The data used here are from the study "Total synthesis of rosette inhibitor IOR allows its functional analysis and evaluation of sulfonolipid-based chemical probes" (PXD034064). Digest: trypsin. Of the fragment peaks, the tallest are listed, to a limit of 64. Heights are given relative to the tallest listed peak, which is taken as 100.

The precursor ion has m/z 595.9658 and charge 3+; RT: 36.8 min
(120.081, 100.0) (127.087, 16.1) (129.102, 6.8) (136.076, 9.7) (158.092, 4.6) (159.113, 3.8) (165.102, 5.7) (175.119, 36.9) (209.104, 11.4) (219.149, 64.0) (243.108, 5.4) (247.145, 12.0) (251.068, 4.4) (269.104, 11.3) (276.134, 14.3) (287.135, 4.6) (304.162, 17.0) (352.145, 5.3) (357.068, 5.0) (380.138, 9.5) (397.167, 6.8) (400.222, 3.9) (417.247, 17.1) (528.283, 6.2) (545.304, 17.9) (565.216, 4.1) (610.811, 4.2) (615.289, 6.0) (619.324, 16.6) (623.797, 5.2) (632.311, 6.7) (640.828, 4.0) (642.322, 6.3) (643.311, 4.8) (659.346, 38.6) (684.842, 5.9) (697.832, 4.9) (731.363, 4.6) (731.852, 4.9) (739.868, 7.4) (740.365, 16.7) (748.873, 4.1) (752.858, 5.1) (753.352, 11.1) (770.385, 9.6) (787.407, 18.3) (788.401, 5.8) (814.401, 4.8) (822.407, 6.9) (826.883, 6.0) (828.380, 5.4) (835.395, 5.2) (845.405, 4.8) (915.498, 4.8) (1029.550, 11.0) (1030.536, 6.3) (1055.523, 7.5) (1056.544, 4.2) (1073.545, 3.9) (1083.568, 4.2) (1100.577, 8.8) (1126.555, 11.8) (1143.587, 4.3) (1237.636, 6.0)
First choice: none found